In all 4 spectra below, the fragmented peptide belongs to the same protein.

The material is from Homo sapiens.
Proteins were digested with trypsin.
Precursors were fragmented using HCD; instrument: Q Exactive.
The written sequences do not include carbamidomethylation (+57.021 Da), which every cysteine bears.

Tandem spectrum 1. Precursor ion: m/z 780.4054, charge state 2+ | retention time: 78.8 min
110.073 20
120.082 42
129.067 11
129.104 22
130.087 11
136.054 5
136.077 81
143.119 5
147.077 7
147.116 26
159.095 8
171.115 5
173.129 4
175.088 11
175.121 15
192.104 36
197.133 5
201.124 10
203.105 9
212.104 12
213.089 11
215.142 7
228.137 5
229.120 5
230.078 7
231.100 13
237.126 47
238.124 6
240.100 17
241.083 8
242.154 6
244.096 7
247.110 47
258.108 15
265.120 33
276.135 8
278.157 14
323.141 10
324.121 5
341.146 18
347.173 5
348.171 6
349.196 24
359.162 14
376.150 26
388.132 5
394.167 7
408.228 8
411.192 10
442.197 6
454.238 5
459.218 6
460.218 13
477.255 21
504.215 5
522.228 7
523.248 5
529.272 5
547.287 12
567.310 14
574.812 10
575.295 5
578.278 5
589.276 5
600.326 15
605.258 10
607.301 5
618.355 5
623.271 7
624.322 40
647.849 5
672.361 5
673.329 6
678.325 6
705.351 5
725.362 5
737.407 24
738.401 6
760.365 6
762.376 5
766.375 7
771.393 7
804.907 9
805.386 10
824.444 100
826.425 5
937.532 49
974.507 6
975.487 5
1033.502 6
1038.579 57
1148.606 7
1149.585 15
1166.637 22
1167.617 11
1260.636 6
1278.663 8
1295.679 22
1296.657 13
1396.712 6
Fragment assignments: y1 = 147.116 | y2 = 278.157 | y3 = 349.196 | y4 = 477.255 | y5 = 624.322 | y6 = 737.407 | y7 = 824.444 | y8 = 937.532 | y9 = 1038.579 | y10 = 1166.637 | y11 = 1295.679 | y12 = 1396.712 | b2 = 265.120 | b3 = 394.167 | b4 = 522.228 | b5 = 623.271 | y1-H2O = 129.104 | y1-NH3 = 130.087 | y5-NH3 = 607.301 | y10-H2O^2+ = 574.812 | y11-NH3 = 1278.663 | b2-H2O = 247.110 | b3-H2O = 376.150 | b4-H2O = 504.215 | b5-H2O = 605.258 | b7-H2O = 805.386 | a2 = 237.126 | prec-H2O^2+ = 771.393 | int(TI-H2O) = 197.133 | int(IS) = 201.124 | int(TE-CO) = 203.105 | int(TE-H2O) = 213.089 | int(TI) = 215.142 | int(TE) = 231.100 | int(FQ) = 276.135 | int(FQA) = 347.173 | int(TEQ) = 359.162 | immonium F = 120.082 | immonium Y = 136.077
Best hit: YTEQTISLFQAMK (confidence 0.99)

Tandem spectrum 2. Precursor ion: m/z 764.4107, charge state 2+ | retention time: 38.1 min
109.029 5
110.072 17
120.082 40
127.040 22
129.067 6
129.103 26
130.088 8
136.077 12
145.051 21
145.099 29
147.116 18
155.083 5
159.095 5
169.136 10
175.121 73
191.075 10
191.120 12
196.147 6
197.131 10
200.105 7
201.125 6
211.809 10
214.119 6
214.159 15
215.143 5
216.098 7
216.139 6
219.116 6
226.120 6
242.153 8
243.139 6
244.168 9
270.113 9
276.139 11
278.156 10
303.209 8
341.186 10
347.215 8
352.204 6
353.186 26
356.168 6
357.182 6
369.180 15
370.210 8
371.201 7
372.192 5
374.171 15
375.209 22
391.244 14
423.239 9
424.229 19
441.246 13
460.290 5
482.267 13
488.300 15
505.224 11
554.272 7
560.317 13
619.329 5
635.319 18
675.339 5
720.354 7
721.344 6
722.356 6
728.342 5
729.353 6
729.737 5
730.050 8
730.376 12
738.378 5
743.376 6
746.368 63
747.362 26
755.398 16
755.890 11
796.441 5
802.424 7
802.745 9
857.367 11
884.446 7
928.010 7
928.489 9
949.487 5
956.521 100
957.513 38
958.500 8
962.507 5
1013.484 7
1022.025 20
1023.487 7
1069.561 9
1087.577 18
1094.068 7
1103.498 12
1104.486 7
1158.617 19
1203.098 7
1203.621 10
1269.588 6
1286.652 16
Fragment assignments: y1 = 175.121 | y5 = 560.317 | y6 = 675.339 | y7 = 746.368 | y9 = 956.521 | y10 = 1087.577 | y12 = 1286.652 | b2 = 242.153 | b3 = 370.210 | b4 = 441.246 | y7-NH3 = 729.353 | y10-H2O = 1069.561 | y12-NH3^2+ = 635.319 | b3-H2O = 352.204 | b3-NH3 = 353.186 | b4-H2O = 423.239 | b5-H2O = 554.272 | a2 = 214.159 | prec-H2O^2+ = 755.398 | prec-NH3^2+ = 755.890
Best hit: QIQAMPLADSQAVR (confidence 0.99)

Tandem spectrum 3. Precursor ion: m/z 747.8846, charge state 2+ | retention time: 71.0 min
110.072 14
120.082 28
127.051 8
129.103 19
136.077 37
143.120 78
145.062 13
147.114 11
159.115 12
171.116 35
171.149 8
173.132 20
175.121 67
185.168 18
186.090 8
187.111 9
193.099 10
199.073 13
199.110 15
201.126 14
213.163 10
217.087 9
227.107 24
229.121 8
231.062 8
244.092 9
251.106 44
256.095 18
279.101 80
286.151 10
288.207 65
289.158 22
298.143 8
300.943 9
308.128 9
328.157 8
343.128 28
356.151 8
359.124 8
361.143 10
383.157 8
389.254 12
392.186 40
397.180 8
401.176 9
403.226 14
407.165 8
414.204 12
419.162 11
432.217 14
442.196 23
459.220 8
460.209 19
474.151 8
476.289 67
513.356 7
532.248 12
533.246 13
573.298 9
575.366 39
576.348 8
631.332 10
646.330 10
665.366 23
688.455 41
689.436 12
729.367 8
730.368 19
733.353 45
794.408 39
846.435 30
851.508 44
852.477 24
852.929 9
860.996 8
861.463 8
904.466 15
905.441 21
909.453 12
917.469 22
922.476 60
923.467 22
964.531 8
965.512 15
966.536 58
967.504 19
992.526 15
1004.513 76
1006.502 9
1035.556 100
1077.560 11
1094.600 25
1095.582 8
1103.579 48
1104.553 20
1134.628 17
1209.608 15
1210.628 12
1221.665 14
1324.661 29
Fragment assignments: y1 = 175.121 | y2 = 288.207 | y5 = 665.366 | y6 = 794.408 | y7 = 922.476 | y8 = 1035.556 | y9 = 1134.628 | y10 = 1221.665 | b2 = 145.062 | b4 = 361.143 | b5 = 460.209 | b6 = 573.298 | y7-H2O = 904.466 | y7-NH3 = 905.441 | b2-H2O = 127.051 | b3-H2O = 256.095 | b4-H2O = 343.128 | b5-H2O = 442.196 | a5 = 432.217 | int(EYV) = 392.186 | immonium Y = 136.077
Best hit: GSESVIQEYVDLR (confidence 0.99)

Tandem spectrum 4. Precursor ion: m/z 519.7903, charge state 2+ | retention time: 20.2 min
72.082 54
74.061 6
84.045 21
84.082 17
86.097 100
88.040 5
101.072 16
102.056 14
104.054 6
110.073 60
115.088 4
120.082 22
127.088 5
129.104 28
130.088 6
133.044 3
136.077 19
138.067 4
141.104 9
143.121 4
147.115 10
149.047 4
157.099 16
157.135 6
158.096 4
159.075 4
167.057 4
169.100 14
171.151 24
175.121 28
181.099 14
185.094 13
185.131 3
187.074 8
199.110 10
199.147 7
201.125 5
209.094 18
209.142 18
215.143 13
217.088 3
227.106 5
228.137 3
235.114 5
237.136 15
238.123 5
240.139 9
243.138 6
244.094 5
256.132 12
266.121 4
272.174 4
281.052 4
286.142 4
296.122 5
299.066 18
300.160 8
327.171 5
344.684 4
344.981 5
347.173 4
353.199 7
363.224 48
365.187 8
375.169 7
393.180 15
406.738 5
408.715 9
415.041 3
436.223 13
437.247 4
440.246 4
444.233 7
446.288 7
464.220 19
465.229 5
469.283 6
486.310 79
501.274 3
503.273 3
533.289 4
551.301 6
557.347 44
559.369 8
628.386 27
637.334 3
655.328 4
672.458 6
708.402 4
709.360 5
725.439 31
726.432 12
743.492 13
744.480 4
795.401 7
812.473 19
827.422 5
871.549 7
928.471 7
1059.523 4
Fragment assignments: y1 = 175.121 | y4 = 486.310 | y5 = 557.347 | y6 = 628.386 | y7 = 725.439 | y7^2+ = 363.224 | y8 = 812.473 | y8^2+ = 406.738 | b2 = 227.106 | y1-NH3 = 158.096 | y4-NH3 = 469.283 | b2-H2O = 209.094 | b4-H2O = 393.180 | b5-H2O = 464.220 | a1 = 102.056 | a2 = 199.110 | a3 = 286.142 | int(SPA-H2O) = 238.123 | int(PAA) = 240.139 | int(SPA) = 256.132 | int(SPAA) = 327.171 | immonium T = 74.061 | immonium E-H2O = 84.045 | immonium L/I = 86.097
Best hit: EPSPAAPTLR (confidence 0.99)

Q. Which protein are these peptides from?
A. Plectin (PLEC, Q15149).